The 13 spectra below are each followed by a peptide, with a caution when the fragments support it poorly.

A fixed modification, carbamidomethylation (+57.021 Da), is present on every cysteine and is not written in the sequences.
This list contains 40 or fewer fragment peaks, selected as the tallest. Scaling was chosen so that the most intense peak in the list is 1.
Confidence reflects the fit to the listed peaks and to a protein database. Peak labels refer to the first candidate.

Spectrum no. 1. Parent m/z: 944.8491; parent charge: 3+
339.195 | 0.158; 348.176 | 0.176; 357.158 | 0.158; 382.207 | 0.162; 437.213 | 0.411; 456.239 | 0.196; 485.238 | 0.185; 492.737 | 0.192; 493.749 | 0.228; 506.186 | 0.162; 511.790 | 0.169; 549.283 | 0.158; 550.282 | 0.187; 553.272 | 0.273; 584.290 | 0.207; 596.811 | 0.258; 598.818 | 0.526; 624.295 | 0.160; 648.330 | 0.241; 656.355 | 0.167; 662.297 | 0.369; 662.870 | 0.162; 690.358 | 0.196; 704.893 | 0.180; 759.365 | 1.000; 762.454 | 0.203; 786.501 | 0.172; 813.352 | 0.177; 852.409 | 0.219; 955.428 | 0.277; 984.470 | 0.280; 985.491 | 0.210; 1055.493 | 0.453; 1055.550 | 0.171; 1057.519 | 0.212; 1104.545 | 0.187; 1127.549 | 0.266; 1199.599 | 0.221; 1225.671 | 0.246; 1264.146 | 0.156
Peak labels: 553.272 [y5+], 852.409 [y8+], 1127.549 [y11+]
Interpretation: LLPVASEFQPQLVLVAAGFDALHGDPK
Confidence: 0.50

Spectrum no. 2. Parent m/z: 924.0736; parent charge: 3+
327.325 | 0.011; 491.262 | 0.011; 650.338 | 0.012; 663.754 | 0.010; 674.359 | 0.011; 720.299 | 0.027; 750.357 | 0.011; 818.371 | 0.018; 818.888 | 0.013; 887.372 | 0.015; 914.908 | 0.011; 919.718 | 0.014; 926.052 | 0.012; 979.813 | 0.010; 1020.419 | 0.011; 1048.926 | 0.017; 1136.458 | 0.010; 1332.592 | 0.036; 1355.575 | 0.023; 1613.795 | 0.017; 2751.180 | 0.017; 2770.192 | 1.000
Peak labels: 674.359 [y6+], 1332.592 [y12+], 1613.795 [y15+], 1020.419 [b9+], 1048.926 [b19++], 750.357 [y14-NH3++], 2770.192 [p+]
Interpretation: SSCQADGKWDPAIPSCQADSGLQNR with a sodium ion in place of a proton (+21.982 Da) (unlocalised)
Confidence: 0.40

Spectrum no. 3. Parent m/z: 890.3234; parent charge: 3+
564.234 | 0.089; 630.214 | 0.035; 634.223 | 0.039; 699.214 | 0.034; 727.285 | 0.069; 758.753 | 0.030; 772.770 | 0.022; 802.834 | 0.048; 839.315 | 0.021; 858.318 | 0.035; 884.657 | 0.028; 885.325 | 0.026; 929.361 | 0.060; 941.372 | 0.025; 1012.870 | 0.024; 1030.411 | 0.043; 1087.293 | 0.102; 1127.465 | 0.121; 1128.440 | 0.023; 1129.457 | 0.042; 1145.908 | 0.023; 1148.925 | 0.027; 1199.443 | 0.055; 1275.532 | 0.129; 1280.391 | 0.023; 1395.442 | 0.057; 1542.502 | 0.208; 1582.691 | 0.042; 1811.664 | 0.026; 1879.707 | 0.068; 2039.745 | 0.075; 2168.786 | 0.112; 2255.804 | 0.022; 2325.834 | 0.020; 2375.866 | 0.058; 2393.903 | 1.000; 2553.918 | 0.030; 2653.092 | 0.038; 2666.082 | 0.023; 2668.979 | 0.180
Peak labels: 727.285 [y5+], 858.318 [y6+], 929.361 [y7+], 1030.411 [y8+], 1127.465 [y9+], 564.234 [y9++], 1582.691 [y13+], 1879.707 [y15+], 2039.745 [y16+], 2168.786 [y17+], 1148.925 [y18++], 2393.903 [y19+], 2553.918 [y20+], 630.214 [b5+], 1087.293 [b8+], 1395.442 [b11+], 1542.502 [b12+], 1811.664 [b15+], 2375.866 [y19-H2O+], 884.657 [p-NH3+++]
Interpretation: DCPQECDCPPNFPTAMYCDNR with a sodium ion in place of a proton (+21.982 Da) (unlocalised)
Confidence: 0.90
Source protein: Fibromodulin (Fmod, P50608)

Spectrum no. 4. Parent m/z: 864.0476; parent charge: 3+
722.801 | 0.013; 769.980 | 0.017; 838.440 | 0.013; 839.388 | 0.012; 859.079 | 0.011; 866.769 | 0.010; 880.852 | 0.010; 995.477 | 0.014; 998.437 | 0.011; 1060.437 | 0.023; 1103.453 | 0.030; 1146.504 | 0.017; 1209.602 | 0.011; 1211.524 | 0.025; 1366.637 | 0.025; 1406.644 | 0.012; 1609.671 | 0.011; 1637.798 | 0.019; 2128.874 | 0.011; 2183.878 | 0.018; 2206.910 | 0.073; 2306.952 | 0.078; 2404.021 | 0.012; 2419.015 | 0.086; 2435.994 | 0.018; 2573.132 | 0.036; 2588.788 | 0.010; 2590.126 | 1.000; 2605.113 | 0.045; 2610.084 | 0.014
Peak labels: 1146.504 [y9+], 1609.671 [y14+], 1103.453 [y19++], 2306.952 [y20+], 2183.878 [b20+], 722.801 [y13-H2O++], 2590.126 [p+]
Interpretation: AVLTSQETLFGGSDCTGNFCLFK with a calcium ion in place of two protons (+37.947 Da) (unlocalised)
Confidence: 0.40

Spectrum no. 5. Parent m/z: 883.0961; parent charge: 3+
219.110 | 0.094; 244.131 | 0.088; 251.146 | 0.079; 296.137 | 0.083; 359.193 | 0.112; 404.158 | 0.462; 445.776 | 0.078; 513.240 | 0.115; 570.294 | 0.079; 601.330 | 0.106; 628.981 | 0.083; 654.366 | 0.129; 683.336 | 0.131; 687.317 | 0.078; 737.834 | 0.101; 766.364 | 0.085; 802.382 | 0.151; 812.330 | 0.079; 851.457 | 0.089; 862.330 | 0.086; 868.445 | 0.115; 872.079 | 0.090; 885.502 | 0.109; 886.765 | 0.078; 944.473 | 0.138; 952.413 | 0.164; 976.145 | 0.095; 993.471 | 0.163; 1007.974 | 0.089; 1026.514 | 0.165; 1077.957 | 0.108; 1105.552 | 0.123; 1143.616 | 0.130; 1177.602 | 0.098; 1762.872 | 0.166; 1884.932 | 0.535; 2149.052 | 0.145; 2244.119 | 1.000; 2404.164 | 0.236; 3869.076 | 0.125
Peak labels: -
Interpretation: none found

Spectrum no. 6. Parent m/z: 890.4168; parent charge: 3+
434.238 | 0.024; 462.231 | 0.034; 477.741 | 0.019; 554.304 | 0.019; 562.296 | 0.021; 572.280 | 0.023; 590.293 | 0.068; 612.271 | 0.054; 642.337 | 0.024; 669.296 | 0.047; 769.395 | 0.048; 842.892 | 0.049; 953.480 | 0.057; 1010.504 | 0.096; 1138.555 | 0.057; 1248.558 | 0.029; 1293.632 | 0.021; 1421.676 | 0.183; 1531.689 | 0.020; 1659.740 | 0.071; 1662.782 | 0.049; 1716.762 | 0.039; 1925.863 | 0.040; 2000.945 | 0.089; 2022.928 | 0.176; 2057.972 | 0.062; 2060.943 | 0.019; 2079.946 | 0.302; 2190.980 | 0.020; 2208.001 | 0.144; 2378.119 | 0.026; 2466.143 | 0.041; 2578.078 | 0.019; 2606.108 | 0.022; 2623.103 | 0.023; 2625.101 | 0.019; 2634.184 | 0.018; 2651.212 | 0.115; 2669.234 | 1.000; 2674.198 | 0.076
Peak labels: -
Interpretation: unassigned

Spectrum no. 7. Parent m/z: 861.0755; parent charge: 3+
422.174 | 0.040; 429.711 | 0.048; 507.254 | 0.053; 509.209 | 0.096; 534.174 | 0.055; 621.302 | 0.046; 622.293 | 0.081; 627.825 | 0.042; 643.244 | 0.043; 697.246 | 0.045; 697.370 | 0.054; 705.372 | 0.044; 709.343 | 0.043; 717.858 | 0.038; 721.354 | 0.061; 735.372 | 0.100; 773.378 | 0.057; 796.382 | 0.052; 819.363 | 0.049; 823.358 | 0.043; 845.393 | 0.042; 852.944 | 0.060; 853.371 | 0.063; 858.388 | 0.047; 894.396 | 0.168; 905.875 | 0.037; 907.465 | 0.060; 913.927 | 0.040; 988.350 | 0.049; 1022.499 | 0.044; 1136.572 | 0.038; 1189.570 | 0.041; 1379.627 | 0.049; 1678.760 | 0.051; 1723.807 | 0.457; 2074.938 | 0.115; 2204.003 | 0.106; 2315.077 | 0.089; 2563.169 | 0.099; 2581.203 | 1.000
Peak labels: 621.302 [y5+], 894.396 [y8+], 1022.499 [y9+], 717.858 [y13++], 1723.807 [y15+], 2074.938 [y18+], 429.711 [b7++], 819.363 [y7-H2O+], 1189.570 [y11-NH3+], 709.343 [y13-NH3++], 773.378 [y14-H2O++], 2581.203 [p+]
Interpretation: HQIQSYTCEIDALKGTN[Deamidated]DSLMR
Confidence: 0.35

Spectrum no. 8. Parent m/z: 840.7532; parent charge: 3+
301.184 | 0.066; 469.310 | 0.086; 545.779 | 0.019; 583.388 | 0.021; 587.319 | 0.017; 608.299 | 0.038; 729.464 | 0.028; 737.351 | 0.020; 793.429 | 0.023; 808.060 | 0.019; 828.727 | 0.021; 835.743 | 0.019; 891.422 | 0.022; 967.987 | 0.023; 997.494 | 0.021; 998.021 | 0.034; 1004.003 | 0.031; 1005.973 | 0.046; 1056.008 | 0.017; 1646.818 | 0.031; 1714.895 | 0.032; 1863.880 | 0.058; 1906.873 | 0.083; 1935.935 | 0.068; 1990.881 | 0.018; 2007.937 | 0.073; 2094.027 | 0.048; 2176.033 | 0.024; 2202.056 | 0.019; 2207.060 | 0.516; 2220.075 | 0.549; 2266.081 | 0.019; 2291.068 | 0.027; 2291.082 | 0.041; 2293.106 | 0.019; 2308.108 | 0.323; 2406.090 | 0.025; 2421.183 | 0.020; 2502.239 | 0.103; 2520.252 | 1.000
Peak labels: 301.184 [y3+], 608.299 [y6+], 891.422 [y16++], 2207.060 [y20+], 2308.108 [y21+], 2421.183 [y22+], 2220.075 [b20+], 1863.880 [y17-NH3+], 2291.068 [y21-NH3+], 2202.056 [b20-H2O+], 2520.252 [p+]
Interpretation: VLTPTQVMNRPSSISWDGLDPGK with a sodium ion in place of a proton (+21.982 Da); the site is not settled
Confidence: 0.40

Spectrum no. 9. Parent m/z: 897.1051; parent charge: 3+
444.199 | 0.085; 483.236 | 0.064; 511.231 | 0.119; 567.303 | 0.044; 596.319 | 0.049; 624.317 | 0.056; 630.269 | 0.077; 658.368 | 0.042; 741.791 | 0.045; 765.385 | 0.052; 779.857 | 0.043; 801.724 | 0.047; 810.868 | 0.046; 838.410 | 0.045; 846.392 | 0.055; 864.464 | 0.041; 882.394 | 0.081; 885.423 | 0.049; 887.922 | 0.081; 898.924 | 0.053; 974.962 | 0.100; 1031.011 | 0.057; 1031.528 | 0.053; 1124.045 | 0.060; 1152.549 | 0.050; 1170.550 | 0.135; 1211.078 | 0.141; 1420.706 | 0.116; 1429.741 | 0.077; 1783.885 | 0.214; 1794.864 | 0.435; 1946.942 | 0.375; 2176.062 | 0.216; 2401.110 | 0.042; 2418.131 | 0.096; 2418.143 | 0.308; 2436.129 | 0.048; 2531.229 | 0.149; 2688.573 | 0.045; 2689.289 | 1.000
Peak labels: -
Interpretation: no peptide assigned

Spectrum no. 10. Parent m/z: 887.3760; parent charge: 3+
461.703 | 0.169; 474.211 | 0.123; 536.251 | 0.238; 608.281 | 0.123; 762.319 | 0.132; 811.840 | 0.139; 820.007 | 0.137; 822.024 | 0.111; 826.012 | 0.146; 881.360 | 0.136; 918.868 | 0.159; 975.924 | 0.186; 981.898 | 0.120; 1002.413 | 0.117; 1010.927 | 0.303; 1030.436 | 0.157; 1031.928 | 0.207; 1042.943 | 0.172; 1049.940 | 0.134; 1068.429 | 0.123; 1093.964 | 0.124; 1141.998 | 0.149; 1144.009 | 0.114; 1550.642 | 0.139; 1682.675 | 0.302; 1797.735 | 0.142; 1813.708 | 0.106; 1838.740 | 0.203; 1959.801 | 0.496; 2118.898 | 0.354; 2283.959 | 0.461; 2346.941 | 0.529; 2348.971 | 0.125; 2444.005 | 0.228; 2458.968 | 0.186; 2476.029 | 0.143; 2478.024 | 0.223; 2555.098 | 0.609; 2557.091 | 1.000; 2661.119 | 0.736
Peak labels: 461.703 [y8++], 1550.642 [y13+], 1959.801 [y16+], 1093.964 [y18++], 2346.941 [y19+], 2476.029 [y20+], 474.211 [b4+], 981.898 [b16++], 2458.968 [y20-NH3+], 881.360 [p-H2O+++]
Interpretation: LAQ[Deamidated]CQVYDMRPEMDSHGMFGMR
Confidence: 0.30
Lower-ranked matches: LAQCQVYDMRPEMDSHGMFGMR with an M+1 precursor (confidence 0.05)
A deamidated peptide is hard to tell from a heavier isotope of the unmodified one.

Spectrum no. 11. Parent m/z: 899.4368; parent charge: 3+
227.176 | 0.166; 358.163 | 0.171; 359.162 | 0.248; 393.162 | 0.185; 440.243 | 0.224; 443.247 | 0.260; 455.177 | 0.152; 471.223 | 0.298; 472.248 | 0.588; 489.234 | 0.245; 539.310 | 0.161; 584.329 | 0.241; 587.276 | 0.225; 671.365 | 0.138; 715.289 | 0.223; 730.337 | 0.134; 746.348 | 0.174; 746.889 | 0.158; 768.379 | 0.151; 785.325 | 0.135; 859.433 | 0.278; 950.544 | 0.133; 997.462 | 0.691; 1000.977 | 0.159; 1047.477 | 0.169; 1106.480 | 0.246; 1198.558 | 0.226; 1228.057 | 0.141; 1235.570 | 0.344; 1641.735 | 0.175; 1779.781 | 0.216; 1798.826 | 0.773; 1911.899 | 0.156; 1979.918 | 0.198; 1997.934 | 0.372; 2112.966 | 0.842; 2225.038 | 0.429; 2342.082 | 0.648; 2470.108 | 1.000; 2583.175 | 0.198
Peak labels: 472.248 [y4+], 587.276 [y5+], 1106.480 [y9+], 715.289 [y11++], 1641.735 [y13+], 1997.934 [y17+], 2112.966 [y18+], 2470.108 [y21+], 1235.570 [y21++], 2583.175 [y22+], 227.176 [b2+], 584.329 [b5+], 2225.038 [b19+], 1979.918 [y17-H2O+], 768.379 [b7-H2O+], 358.163 [internal-LED]
Interpretation: ILEDLDSLGVLVCYMHNHN[Deamidated]HSTK
Confidence: 0.80

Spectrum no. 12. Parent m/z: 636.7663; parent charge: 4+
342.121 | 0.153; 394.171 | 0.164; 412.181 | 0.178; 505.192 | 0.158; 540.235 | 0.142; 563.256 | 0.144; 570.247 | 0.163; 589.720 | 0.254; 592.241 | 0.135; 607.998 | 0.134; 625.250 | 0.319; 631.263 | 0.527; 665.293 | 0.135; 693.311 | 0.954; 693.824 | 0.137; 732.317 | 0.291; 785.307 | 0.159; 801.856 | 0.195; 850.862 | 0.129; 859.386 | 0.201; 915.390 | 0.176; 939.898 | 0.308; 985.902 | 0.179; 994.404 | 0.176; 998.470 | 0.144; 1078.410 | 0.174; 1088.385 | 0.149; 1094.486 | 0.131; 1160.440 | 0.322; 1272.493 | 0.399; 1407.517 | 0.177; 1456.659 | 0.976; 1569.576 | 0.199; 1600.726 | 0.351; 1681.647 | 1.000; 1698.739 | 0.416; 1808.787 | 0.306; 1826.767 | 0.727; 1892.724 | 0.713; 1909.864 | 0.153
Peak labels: 859.386 [y7+], 693.311 [y12++], 1456.659 [y13+], 1600.726 [y15+], 412.181 [b5+], 540.235 [b6+], 1088.385 [b11+], 1698.739 [y16-NH3+], 1826.767 [y17-H2O+], 994.404 [y18-NH3++], 394.171 [b5-H2O+]
Interpretation: PSGT[Dehydrated]SQCEDGSAGGFQHLDMHSEK
Confidence: 0.10
Lower-ranked matches: PS[Dehydrated]GTSQCEDGSAGGFQHLDMHSEK (confidence 0.10); PSGTS[Dehydrated]QCEDGSAGGFQHLDMHSEK (confidence 0.10)
Same sequence; the site is what is uncertain.

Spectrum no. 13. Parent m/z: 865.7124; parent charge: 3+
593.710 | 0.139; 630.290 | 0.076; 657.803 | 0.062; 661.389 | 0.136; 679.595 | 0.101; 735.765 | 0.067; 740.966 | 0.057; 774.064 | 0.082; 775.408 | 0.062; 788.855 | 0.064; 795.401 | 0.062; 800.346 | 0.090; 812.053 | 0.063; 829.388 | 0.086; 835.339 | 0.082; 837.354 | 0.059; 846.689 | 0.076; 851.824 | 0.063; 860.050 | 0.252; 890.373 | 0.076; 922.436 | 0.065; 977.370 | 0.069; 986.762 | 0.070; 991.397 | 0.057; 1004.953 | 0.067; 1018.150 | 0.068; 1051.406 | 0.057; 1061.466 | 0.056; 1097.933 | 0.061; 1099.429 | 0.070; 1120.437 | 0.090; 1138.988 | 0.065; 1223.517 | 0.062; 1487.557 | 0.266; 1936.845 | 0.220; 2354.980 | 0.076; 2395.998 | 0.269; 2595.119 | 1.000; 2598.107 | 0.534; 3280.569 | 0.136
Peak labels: 775.408 [y7+], 788.855 [y14++], 1936.845 [y17+], 2395.998 [y21+], 1487.557 [b13+], 860.050 [p-NH3+++], 2595.119 [p+]
Interpretation: AQMQEAMTQEVSDVFSDTTTPIK, carrying a calcium ion in place of two protons (+37.947 Da) at an undetermined site
Confidence: 0.25

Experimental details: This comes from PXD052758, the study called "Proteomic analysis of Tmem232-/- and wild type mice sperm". Sample: Mus musculus. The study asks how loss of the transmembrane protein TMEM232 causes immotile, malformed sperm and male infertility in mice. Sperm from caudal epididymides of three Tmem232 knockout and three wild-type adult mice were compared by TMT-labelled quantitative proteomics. Enzyme used for proteolysis: trypsin. Analysis was carried out on timsTOF Pro. These are deconvoluted peaks, so an ion of higher charge, the precursor included, can appear at its 1+ m/z.